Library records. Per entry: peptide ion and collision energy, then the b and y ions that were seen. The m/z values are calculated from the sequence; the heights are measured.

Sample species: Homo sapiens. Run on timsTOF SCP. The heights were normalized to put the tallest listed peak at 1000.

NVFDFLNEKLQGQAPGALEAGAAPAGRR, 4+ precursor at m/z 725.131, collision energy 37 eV
m/z: 314.19; Int: 207 y6(2+)
m/z: 361.19; Int: 284 b3
m/z: 388.24; Int: 269 y3
m/z: 413.74; Int: 188 y9(2+)
m/z: 476.21; Int: 240 b4
m/z: 478.26; Int: 207 y10(2+)
m/z: 534.80; Int: 341 y11(2+)
m/z: 556.33; Int: 312 y5
m/z: 570.32; Int: 365 y12(2+)
m/z: 598.83; Int: 188 y13(2+)
m/z: 610.82; Int: 447 b10(2+)
m/z: 623.28; Int: 178 b5
m/z: 627.37; Int: 457 y6
m/z: 647.35; Int: 1000 y14(2+)
m/z: 682.87; Int: 192 y15(2+)
m/z: 698.41; Int: 418 y7
m/z: 703.36; Int: 154 b12(2+)
m/z: 736.37; Int: 159 b6
m/z: 746.90; Int: 53 y16(2+)
m/z: 755.43; Int: 303 y8
m/z: 775.41; Int: 495 y17(2+)
m/z: 826.46; Int: 293 y9
m/z: 839.44; Int: 615 y18(2+)
m/z: 851.43; Int: 149 b15(2+)
m/z: 895.98; Int: 231 y19(2+)
m/z: 960.03; Int: 245 y20(2+)
m/z: 1024.55; Int: 197 y21(2+)
m/z: 1068.59; Int: 106 y11
m/z: 1081.57; Int: 289 y22(2+)
m/z: 1196.65; Int: 197 y13
m/z: 1293.70; Int: 144 y14

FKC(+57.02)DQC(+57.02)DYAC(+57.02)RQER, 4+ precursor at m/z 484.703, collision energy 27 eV
m/z: 276.12; Int: 503 b4(2+)
m/z: 276.17; Int: 380 b2
m/z: 340.15; Int: 620 b5(2+)
m/z: 374.68; Int: 330 y5(2+)
m/z: 410.20; Int: 1000 y6(2+)
m/z: 432.22; Int: 235 y3
m/z: 436.20; Int: 257 b3
m/z: 491.73; Int: 486 y7(2+)
m/z: 549.24; Int: 464 y8(2+)
m/z: 551.23; Int: 296 b4
m/z: 588.32; Int: 318 y4
m/z: 629.26; Int: 916 y9(2+)
m/z: 679.29; Int: 179 b5
m/z: 693.29; Int: 352 y10(2+)
m/z: 819.39; Int: 268 y6
m/z: 830.82; Int: 240 y12(2+)
m/z: 954.34; Int: 224 b7

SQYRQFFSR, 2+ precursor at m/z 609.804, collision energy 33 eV
m/z: 216.10; Int: 672 b2
m/z: 262.15; Int: 391 y2
m/z: 379.16; Int: 938 b3
m/z: 409.22; Int: 1000 y3
m/z: 535.26; Int: 797 b4
m/z: 556.29; Int: 578 y4
m/z: 663.32; Int: 797 b5
m/z: 684.35; Int: 1000 y5
m/z: 810.39; Int: 750 b6
m/z: 957.46; Int: 188 b7
m/z: 1003.51; Int: 609 y7
m/z: 1044.49; Int: 141 b8

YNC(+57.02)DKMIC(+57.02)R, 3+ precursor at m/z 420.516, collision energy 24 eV
m/z: 290.14; Int: 339 y4(2+)
m/z: 335.15; Int: 354 y2
m/z: 411.70; Int: 662 y6(2+)
m/z: 438.14; Int: 165 b3
m/z: 448.23; Int: 1000 y3
m/z: 548.74; Int: 425 y8(2+)
m/z: 579.27; Int: 307 y4
m/z: 707.37; Int: 583 y5
m/z: 822.40; Int: 181 y6

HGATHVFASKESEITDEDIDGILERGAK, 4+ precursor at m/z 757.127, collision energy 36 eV
m/z: 216.14; Int: 413 y4(2+)
m/z: 252.62; Int: 287 b5(2+)
m/z: 275.17; Int: 67 y3
m/z: 280.66; Int: 606 y5(2+)
m/z: 302.15; Int: 660 b6(2+)
m/z: 337.20; Int: 540 y6(2+)
m/z: 367.17; Int: 887 b4
m/z: 375.69; Int: 1000 b7(2+)
m/z: 393.75; Int: 907 y7(2+)
m/z: 411.21; Int: 87 b8(2+)
m/z: 422.26; Int: 540 y8(2+)
m/z: 431.27; Int: 440 y4
m/z: 454.72; Int: 347 b9(2+)
m/z: 479.77; Int: 707 y9(2+)
m/z: 504.23; Int: 433 b5
m/z: 518.77; Int: 867 b10(2+)
m/z: 536.31; Int: 967 y10(2+)
m/z: 560.32; Int: 327 y5
m/z: 583.29; Int: 440 b11(2+)
m/z: 593.82; Int: 347 y11(2+)
m/z: 603.30; Int: 513 b6
m/z: 626.81; Int: 140 b12(2+)
m/z: 658.35; Int: 307 y12(2+)
m/z: 673.40; Int: 987 y6
m/z: 691.33; Int: 533 b13(2+)
m/z: 747.87; Int: 646 b14(2+)
m/z: 750.37; Int: 373 b7
m/z: 766.38; Int: 626 y14(2+)
m/z: 786.48; Int: 173 y7
m/z: 798.39; Int: 280 b15(2+)
m/z: 821.41; Int: 247 b8
m/z: 822.93; Int: 220 y15(2+)
m/z: 843.50; Int: 353 y8
m/z: 855.91; Int: 380 b16(2+)
m/z: 887.45; Int: 460 y16(2+)
m/z: 908.44; Int: 373 b9
m/z: 920.43; Int: 180 b17(2+)
m/z: 930.96; Int: 413 y17(2+)
m/z: 958.53; Int: 613 y9
m/z: 977.94; Int: 700 b18(2+)
m/z: 995.48; Int: 267 y18(2+)
m/z: 1034.48; Int: 527 b19(2+)
m/z: 1071.62; Int: 240 y10
m/z: 1233.59; Int: 233 b23(2+)

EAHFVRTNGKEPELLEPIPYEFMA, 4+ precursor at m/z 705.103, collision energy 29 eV
m/z: 221.10; Int: 844 y2
m/z: 338.15; Int: 984 b3
m/z: 368.16; Int: 656 y3
m/z: 635.32; Int: 297 b11(2+)
m/z: 748.37; Int: 688 b13(2+)
m/z: 757.32; Int: 1000 y6
m/z: 861.45; Int: 859 b15(2+)
m/z: 925.97; Int: 719 b16(2+)
m/z: 955.47; Int: 344 b8
m/z: 967.46; Int: 578 y8
m/z: 1031.04; Int: 656 b18(2+)
m/z: 1269.63; Int: 703 b11
m/z: 1299.16; Int: 141 b22(2+)
m/z: 1344.68; Int: 141 y23(2+)

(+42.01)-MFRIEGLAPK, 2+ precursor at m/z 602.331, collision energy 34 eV
m/z: 244.17; Int: 960 y2
m/z: 315.20; Int: 480 y3
m/z: 321.13; Int: 72 b2
m/z: 477.23; Int: 584 b3
m/z: 485.31; Int: 424 y5
m/z: 590.31; Int: 168 b4
m/z: 614.35; Int: 208 y6
m/z: 719.35; Int: 432 b5
m/z: 727.43; Int: 536 y7
m/z: 776.38; Int: 448 b6
m/z: 889.46; Int: 560 b7
m/z: 960.50; Int: 1000 b8

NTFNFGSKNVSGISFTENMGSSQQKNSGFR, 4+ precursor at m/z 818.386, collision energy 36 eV
m/z: 216.10; Int: 579 b2
m/z: 354.69; Int: 579 y6(2+)
m/z: 363.17; Int: 882 b3
m/z: 379.21; Int: 529 y3
m/z: 466.24; Int: 480 y4
m/z: 477.21; Int: 755 b4
m/z: 482.75; Int: 863 y8(2+)
m/z: 505.74; Int: 745 b9(2+)
m/z: 526.27; Int: 686 y9(2+)
m/z: 555.27; Int: 873 b10(2+)
m/z: 569.78; Int: 353 y10(2+)
m/z: 580.28; Int: 598 y5
m/z: 598.29; Int: 314 y11(2+)
m/z: 598.79; Int: 921 b11(2+)
m/z: 624.28; Int: 784 b5
m/z: 627.30; Int: 225 b12(2+)
m/z: 663.81; Int: 608 y12(2+)
m/z: 683.84; Int: 235 b13(2+)
m/z: 708.38; Int: 569 y6
m/z: 720.84; Int: 529 y13(2+)
m/z: 727.36; Int: 657 b14(2+)
m/z: 768.33; Int: 490 b7
m/z: 785.36; Int: 500 y14(2+)
m/z: 835.88; Int: 1000 y15(2+)
m/z: 836.44; Int: 579 y7
m/z: 851.42; Int: 353 b16(2+)
m/z: 896.43; Int: 206 b8
m/z: 909.42; Int: 951 y16(2+)
m/z: 952.93; Int: 765 y17(2+)
m/z: 964.50; Int: 98 y8
m/z: 1010.47; Int: 353 b9
m/z: 1037.98; Int: 520 y19(2+)
m/z: 1038.48; Int: 480 b19(2+)
m/z: 1051.53; Int: 98 y9
m/z: 1081.50; Int: 500 y20(2+)
m/z: 1109.54; Int: 314 b10
m/z: 1138.56; Int: 235 y10
m/z: 1195.58; Int: 333 y11
m/z: 1196.57; Int: 333 b11

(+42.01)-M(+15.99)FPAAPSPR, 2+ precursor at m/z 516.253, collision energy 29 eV
m/z: 272.17; Int: 248 y2
m/z: 337.12; Int: 607 b2
m/z: 359.20; Int: 453 y3
m/z: 434.17; Int: 436 b3
m/z: 456.26; Int: 547 y4
m/z: 505.21; Int: 453 b4
m/z: 527.29; Int: 1000 y5
m/z: 598.33; Int: 786 y6
m/z: 695.38; Int: 906 y7
m/z: 842.45; Int: 701 y8

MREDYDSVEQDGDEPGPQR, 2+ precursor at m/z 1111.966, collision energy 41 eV
m/z: 400.23; Int: 782 y3
m/z: 532.22; Int: 333 b4
m/z: 554.30; Int: 654 y5
m/z: 683.35; Int: 731 y6
m/z: 695.28; Int: 1000 b5
m/z: 810.31; Int: 256 b6
m/z: 855.40; Int: 333 y8
m/z: 897.34; Int: 603 b7

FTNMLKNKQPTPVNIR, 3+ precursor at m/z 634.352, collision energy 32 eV
m/z: 249.12; Int: 95 b2
m/z: 288.20; Int: 76 y2
m/z: 299.69; Int: 182 y5(2+)
m/z: 363.17; Int: 364 b3
m/z: 398.74; Int: 280 y7(2+)
m/z: 402.25; Int: 167 y3
m/z: 462.77; Int: 121 y8(2+)
m/z: 489.27; Int: 299 b8(2+)
m/z: 494.21; Int: 136 b4
m/z: 501.31; Int: 167 y4
m/z: 553.29; Int: 633 b9(2+)
m/z: 583.84; Int: 239 y10(2+)
m/z: 598.37; Int: 1000 y5
m/z: 601.82; Int: 417 b10(2+)
m/z: 607.29; Int: 193 b5
m/z: 647.88; Int: 227 y11(2+)
m/z: 652.34; Int: 151 b11(2+)
m/z: 699.41; Int: 68 y6
m/z: 704.43; Int: 246 y12(2+)
m/z: 735.39; Int: 178 b6
m/z: 769.95; Int: 193 y13(2+)
m/z: 796.47; Int: 803 y7
m/z: 826.97; Int: 224 y14(2+)
m/z: 849.43; Int: 148 b7
m/z: 877.49; Int: 307 y15(2+)
m/z: 924.53; Int: 186 y8
m/z: 977.52; Int: 110 b8
m/z: 1052.62; Int: 261 y9
m/z: 1105.58; Int: 42 b9
m/z: 1166.66; Int: 170 y10

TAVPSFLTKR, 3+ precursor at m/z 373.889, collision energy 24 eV
m/z: 303.21; Int: 390 y2
m/z: 404.26; Int: 577 y3
m/z: 424.75; Int: 553 y7(2+)
m/z: 474.29; Int: 455 y8(2+)
m/z: 517.35; Int: 634 y4
m/z: 603.31; Int: 333 b6
m/z: 664.41; Int: 521 y5
m/z: 716.40; Int: 73 b7
m/z: 751.45; Int: 1000 y6
m/z: 848.50; Int: 537 y7

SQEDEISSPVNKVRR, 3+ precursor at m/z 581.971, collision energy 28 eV
m/z: 216.10; Int: 551 b2
m/z: 434.78; Int: 545 y7(2+)
m/z: 460.17; Int: 293 b4
m/z: 521.81; Int: 389 y9(2+)
m/z: 578.35; Int: 407 y10(2+)
m/z: 589.21; Int: 329 b5
m/z: 642.87; Int: 437 y11(2+)
m/z: 700.39; Int: 365 y12(2+)
m/z: 764.91; Int: 1000 y13(2+)